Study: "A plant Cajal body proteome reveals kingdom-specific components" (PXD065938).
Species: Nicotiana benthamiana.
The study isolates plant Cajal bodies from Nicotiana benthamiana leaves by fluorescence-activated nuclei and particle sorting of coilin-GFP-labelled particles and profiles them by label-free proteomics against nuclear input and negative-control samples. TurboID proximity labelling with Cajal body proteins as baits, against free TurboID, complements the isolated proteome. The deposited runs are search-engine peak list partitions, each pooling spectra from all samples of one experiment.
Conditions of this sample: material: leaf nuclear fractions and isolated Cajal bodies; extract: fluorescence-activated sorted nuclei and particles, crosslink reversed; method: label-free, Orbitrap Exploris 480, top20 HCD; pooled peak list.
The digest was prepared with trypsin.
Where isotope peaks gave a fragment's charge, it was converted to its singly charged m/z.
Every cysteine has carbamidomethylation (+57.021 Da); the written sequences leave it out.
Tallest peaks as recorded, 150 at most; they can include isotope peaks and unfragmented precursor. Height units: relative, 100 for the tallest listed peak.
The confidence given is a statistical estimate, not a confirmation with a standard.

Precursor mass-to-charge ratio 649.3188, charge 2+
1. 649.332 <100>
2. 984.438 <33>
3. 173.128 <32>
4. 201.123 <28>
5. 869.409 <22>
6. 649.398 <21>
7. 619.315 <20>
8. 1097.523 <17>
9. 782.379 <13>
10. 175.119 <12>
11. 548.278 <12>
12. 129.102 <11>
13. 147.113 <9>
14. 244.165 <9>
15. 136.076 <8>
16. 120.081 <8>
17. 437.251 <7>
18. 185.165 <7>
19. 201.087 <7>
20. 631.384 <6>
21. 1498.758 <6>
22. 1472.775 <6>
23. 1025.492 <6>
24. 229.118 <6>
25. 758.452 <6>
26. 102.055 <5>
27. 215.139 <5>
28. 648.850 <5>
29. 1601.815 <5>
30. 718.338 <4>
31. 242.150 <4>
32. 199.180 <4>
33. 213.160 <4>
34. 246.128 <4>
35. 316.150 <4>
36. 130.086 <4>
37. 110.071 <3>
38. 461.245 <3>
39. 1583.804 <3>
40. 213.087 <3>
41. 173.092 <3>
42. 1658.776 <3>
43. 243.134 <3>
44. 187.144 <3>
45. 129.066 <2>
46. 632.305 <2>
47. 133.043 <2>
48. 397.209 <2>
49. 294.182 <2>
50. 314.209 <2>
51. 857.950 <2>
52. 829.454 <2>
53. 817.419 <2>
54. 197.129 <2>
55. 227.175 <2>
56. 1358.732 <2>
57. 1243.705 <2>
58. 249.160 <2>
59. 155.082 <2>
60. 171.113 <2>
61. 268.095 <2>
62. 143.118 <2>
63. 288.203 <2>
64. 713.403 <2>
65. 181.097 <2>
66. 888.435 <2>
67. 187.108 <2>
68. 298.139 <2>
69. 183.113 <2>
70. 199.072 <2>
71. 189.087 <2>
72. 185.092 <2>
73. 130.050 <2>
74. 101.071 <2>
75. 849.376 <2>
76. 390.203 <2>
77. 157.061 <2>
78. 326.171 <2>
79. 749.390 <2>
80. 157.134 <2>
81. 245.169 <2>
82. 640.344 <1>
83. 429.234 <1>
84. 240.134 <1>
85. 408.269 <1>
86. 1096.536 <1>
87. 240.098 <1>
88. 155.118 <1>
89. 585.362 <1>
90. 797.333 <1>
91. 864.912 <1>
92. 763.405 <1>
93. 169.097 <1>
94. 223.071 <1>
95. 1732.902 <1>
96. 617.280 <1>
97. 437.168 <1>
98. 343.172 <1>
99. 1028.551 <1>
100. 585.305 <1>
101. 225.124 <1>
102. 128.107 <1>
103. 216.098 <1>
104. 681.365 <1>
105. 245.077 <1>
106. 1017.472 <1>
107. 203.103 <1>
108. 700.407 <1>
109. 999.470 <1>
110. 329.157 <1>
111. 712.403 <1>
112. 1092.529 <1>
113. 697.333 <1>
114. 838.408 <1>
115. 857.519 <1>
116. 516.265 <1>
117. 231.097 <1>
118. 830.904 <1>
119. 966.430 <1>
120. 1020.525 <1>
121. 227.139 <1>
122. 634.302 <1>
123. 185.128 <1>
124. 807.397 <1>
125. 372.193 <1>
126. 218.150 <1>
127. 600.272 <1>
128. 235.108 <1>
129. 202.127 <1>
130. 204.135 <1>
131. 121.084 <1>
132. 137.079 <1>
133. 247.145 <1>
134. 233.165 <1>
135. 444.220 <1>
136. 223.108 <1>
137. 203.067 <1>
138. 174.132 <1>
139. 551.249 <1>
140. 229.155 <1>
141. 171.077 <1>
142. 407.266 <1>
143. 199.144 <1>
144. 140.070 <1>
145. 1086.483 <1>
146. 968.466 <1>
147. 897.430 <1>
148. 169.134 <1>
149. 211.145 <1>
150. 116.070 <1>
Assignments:
175.12: y1 +R
461.25: y4 +GTQ
548.28: y5 +S
619.32: y6 +A
782.38: y7 +Y
869.41: y8 +S
984.44: y9 +D
1097.52: y10 +L
201.12: b2 +SL
314.21: b3 +L
429.23: b4 +D
516.27: b5 +S
444.22: y4-NH3
966.43: y9-H2O
183.11: b2-H2O
173.13: a2
199.18: int. LL-CO
203.07: int. DS
216.10: int. ASG
227.18: int. LL
229.12: int. LD
235.11: int. YA
298.14: int. LDS-H2O
316.15: int. LDS
437.17: int. DSYA
101.07: Q immonium
136.08: Y immonium
137.08: Y immonium iso1
174.13: a2 iso1
202.13: b2 iso1
Top hit: SLLDSYASGTQR (confidence 90%)
Modifications: none
Formula: C54H88N16O21
Matched intensity: 37%